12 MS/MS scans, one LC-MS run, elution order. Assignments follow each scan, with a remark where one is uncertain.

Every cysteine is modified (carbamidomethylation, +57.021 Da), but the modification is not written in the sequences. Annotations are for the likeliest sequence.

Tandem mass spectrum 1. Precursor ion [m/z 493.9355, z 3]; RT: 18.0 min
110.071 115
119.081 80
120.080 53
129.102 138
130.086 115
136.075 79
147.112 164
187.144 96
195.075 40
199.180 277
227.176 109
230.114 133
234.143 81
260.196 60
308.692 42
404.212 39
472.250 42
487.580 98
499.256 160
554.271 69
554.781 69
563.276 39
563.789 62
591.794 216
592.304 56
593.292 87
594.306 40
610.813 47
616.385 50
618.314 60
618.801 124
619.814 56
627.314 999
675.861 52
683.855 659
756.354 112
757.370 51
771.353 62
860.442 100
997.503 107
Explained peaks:
147.112 y1
260.196 y2
308.692 y5++
860.442 y7
997.503 y8
499.256 y8++
591.794 y10++
627.314 y11++
683.855 y12++
227.176 b2
129.102 y1-H2O
130.086 y1-NH3
618.314 y11-H2O++
618.801 y11-NH3++
199.180 a2
110.071 immonium H
Best hit: ILAGQHEDARELK
ID confidence: 99%
Mass error: +0.4 ppm
Protein match: Protein Shroom3 (SHROOM3, Q8TF72)
Taxon: Homo sapiens
Order taken from the database: G4-Q5, E7-D8, A9-E11

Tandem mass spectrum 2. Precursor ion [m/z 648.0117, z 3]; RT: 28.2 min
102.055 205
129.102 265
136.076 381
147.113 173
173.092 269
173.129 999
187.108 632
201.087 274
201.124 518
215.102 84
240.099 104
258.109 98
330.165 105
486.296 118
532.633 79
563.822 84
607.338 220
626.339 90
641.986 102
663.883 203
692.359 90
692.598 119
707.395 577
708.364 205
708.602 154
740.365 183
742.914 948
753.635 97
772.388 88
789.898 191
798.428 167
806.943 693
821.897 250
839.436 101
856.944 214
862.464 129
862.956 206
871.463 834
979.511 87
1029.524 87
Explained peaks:
147.113 y1
563.822 y10++
607.338 y11++
663.883 y12++
707.395 y13++
742.914 y14++
806.943 y15++
871.463 y16++
201.124 b2
330.165 b3
129.102 y1-H2O
798.428 y15-NH3++
862.464 y16-H2O++
862.956 y16-NH3++
839.436 b16-NH3++
173.129 a2
240.099 int EQ-H2O
258.109 int EQ
102.055 immonium E
Best hit: SLEQASLSPLGDRRPSTK
ID confidence: 90%
Mass error: -7.6 ppm
Order taken from the database: S1-L2, P9-T17

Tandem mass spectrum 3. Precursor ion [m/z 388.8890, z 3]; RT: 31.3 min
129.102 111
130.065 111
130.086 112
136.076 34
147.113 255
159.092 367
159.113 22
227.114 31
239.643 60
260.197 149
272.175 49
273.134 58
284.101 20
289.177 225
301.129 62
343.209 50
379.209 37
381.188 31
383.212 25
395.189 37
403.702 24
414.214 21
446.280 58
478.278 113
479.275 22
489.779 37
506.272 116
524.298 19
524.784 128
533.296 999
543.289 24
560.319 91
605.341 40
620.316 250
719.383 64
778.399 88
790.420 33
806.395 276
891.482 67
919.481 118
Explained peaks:
147.113 y1
260.197 y2
446.280 y3
560.319 y4
489.779 y7++
533.296 y8++
343.209 b3
506.272 b4
605.341 b5
719.383 b6
129.102 y1-H2O
130.086 y1-NH3
543.289 y4-NH3
524.784 y8-NH3++
159.113 a2
478.278 a4
383.212 parent-NH3+++
273.134 int NW-CO
301.129 int NW
414.214 int NWI
136.076 immonium Y
159.092 immonium W
Best hit: VSRYVNWIK
ID confidence: 99%
Mass error: +0.0 ppm
Protein match: Coagulation factor IX (F9, P00740)
Taxon: Homo sapiens
Order taken from the database: none

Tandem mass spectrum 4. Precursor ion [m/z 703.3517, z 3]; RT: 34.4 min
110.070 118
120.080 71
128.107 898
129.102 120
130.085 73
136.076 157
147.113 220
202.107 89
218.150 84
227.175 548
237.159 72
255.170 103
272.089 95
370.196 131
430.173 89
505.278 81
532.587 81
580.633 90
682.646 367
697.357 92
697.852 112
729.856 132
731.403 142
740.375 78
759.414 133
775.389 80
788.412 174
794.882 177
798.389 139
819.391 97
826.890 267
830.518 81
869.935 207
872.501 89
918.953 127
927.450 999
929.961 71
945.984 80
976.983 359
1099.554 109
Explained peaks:
147.113 y1
218.150 y2
505.278 y9++
788.412 y14++
869.935 y15++
927.450 y16++
976.983 y17++
255.170 b2
370.196 b3
129.102 y1-H2O
130.085 y1-NH3
237.159 b2-H2O
128.107 a1
227.175 a2
697.357 parent-H2O+++
110.070 immonium H
136.076 immonium Y
Best hit: (+42.01)-LVDYDSARHHLEAVQNAK
ID confidence: 90%
Mass error: -5.4 ppm
Protein match: Bridging integrator 2 (BIN2, Q9UBW5)
Taxon: Homo sapiens
Order taken from the database: D5-H9, H10-N16

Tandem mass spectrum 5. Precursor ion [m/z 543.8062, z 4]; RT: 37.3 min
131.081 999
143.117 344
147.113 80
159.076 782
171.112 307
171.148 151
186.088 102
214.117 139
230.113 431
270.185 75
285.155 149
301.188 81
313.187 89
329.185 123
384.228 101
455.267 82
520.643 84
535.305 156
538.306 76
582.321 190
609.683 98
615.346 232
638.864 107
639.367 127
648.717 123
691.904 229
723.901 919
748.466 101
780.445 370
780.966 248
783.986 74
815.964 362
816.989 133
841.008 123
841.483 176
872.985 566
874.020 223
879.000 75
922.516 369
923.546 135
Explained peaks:
147.113 y1
638.864 y10++
723.901 y12++
780.445 y13++
520.643 y13+++
815.964 y14++
872.985 y15++
582.321 y15+++
922.516 y16++
615.346 y16+++
159.076 b2
230.113 b3
329.185 b4
691.904 y12-CH4SO++
131.081 a2
301.188 a4
143.117 int AV-CO
171.112 int AV
186.088 int NA
214.117 int VN
285.155 int VNA
313.187 int VVN
639.367 y10++ isotope
Best hit: SAAVVNAIGLYM(+15.99)RHLGVRTK
ID confidence: 90%
Mass error: -1.9 ppm
Protein match: Rho guanine nucleotide exchange factor 1 (ARHGEF1, Q92888)
Taxon: Homo sapiens
Order taken from the database: S1-A2, G9-L10, Y11-T19

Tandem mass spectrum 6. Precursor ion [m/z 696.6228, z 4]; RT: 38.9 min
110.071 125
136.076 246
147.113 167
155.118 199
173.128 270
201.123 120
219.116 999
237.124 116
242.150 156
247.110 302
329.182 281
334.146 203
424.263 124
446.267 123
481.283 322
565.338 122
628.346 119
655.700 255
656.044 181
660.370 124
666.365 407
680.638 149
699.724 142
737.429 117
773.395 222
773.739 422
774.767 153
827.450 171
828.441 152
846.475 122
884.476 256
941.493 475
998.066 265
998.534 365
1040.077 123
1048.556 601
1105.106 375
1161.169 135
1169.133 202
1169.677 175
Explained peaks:
147.113 y1
446.267 y4
827.450 y14++
884.476 y15++
941.493 y16++
1048.556 y18++
1105.106 y19++
1169.133 y20++
846.475 y22+++
247.110 b2
334.146 b3
660.370 y11-NH3++
998.534 b9-H2O
219.116 a2
173.128 int SI-CO
201.123 int SI
242.150 int IQ
329.182 int SIQ
110.071 immonium H
Best hit: M(+15.99)VSIQITLNNTTDRKIENIHIGEK
ID confidence: 90%
Mass error: -0.9 ppm
Protein match: AP-3 complex subunit beta-1 (AP3B1, O00203)
Taxon: Homo sapiens
Order taken from the database: M1-V2, T7-L8, T11-H20, I21-E23

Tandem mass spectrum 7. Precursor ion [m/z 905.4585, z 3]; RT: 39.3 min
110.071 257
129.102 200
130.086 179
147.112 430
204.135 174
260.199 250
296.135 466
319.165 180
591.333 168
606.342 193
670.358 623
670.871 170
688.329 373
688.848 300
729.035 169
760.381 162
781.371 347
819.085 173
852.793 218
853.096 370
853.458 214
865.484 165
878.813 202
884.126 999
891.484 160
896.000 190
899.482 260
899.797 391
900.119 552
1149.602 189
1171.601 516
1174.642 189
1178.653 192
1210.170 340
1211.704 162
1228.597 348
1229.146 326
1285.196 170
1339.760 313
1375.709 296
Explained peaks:
147.112 y1
260.199 y2
688.329 y11++
296.135 b3
670.358 b12++
129.102 y1-H2O
130.086 y1-NH3
884.126 parent-CH4SO+++
110.071 immonium H
Best hit: TGHAEVVRVVYQPEHM(+15.99)SFEELLK
ID confidence: 60%

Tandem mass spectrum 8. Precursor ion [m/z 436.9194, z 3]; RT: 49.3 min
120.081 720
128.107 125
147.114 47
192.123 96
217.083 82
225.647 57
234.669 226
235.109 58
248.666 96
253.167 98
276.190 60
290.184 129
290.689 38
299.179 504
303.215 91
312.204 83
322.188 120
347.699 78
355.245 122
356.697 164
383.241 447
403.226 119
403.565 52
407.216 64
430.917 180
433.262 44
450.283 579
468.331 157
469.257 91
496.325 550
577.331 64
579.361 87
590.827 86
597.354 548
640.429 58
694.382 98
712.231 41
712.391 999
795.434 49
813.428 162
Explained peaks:
147.114 y1
303.215 y2
450.283 y3
225.647 y3++
597.354 y4
299.179 y4++
813.428 y6
407.216 y6++
577.331 y9++
312.204 b2
383.241 b3
192.123 b3++
496.325 b4
248.666 b4++
712.391 b6
433.262 y3-NH3
579.361 b5-H2O
290.184 b5-H2O++
694.382 b6-H2O
347.699 b6-H2O++
128.107 a1
355.245 a3
468.331 a4
430.917 parent-H2O+++
217.083 int TD
120.081 immonium F
Best hit: (+42.01)-LRALTDFFRK
ID confidence: 99%
Mass error: +1.0 ppm
Protein match: Grancalcin (GCA, P28676)
Taxon: Homo sapiens
Order taken from the database: T5-D6

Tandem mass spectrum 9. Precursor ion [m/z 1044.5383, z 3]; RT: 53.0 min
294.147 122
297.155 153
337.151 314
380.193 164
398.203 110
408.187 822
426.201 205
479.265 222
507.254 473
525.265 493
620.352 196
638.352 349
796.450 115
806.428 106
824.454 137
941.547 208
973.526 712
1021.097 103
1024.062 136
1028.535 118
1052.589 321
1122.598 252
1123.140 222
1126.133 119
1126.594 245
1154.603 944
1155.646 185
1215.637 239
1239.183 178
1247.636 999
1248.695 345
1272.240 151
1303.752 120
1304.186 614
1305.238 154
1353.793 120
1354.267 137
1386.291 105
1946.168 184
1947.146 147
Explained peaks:
294.147 y2
973.526 y18++
1024.062 y19++
1154.603 y22++
1247.636 y23++
1304.186 y24++
426.201 b5
525.265 b6
638.352 b7
1028.535 b10
1155.646 y10-CH4SO
1122.598 y22-CH4SO++
1215.637 y23-CH4SO++
337.151 b4-H2O
408.187 b5-H2O
507.254 b6-H2O
620.352 b7-H2O
806.428 b8-H2O
398.203 a5
297.155 int PAGA
Best hit: EPAGAVIWGFGTPGATVTVTLRQGQETIM(+15.99)K
ID confidence: 90%
Mass error: -6.1 ppm
Protein match: Sialate O-acetylesterase (SIAE, Q9HAT2)
Taxon: Homo sapiens
Order taken from the database: E1-A5, G9-F10, P13-I28, M29-K30

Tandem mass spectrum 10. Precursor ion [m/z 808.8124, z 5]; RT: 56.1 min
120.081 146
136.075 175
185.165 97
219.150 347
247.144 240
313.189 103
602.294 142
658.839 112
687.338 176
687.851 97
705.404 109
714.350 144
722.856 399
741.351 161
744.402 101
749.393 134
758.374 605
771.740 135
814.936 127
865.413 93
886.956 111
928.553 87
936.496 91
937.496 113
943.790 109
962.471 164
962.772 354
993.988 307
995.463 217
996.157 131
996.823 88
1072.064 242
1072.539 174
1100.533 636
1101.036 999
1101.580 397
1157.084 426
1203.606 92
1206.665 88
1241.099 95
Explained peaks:
741.351 y7
993.988 y18++
1100.533 y21++
1157.084 y22++
602.294 b9++
658.839 b10++
687.338 b11++
722.856 b12++
758.374 b13++
714.350 b12-NH3++
313.189 int IGAA
120.081 immonium F
136.075 immonium Y
1101.036 y21++ isotope
Best hit: QM(+15.99)LFRYQGYIGAALVLGGVDVTGPHLYSIYPHGSTDK
ID confidence: 90%
Mass error: -1.1 ppm
Protein match: Proteasome subunit beta type-7 (PSMB7, Q99436)
Taxon: Homo sapiens
Order taken from the database: Q1-Y9, L14-V15, G17-V19, D20-Y30, P31-K37

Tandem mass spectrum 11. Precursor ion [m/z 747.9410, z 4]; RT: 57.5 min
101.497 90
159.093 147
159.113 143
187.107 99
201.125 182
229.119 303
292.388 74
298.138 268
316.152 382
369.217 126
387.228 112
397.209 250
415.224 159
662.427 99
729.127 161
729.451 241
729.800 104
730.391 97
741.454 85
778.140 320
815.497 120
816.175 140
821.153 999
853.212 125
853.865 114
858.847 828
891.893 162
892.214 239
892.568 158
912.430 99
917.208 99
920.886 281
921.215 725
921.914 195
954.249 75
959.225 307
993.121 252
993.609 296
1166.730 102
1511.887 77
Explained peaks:
993.121 y17++
729.127 y19+++
778.140 y20+++
821.153 y21+++
858.847 y22+++
920.886 y24+++
959.225 y25+++
229.119 b2
316.152 b3
415.224 b4
298.138 b3-H2O
397.209 b4-H2O
201.125 a2
387.228 a4
159.113 int SV-CO
187.107 int SV
921.215 y24+++ isotope
Best hit: LDSVIEFSIPDSLLIRRITGRLIHPK
ID confidence: 90%
Mass error: +2.2 ppm
Protein match: Adenylate kinase 2, mitochondrial (AK2, P54819)
Taxon: Homo sapiens
Order taken from the database: S8-I9, P10-K26

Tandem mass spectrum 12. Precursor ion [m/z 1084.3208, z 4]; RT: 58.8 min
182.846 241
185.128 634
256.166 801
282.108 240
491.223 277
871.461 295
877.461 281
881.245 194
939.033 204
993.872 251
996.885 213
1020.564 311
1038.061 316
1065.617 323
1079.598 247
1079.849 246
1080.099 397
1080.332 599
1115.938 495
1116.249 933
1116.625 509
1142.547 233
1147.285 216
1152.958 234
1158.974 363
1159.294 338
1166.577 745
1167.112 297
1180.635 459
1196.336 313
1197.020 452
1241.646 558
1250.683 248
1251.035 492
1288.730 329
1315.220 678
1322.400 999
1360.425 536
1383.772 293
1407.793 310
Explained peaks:
1241.646 y11
185.128 b2
256.166 b3
993.872 b26+++
1167.112 y21-H2O++
Best hit: LAALTNYLQPQLDWQARGRGELVTHFLTTDVDSLSYLK with an M+1 precursor
ID confidence: 50%

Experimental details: The analysed material came from Homo sapiens. Digestion: trypsin. The data were collected using HCD fragmentation.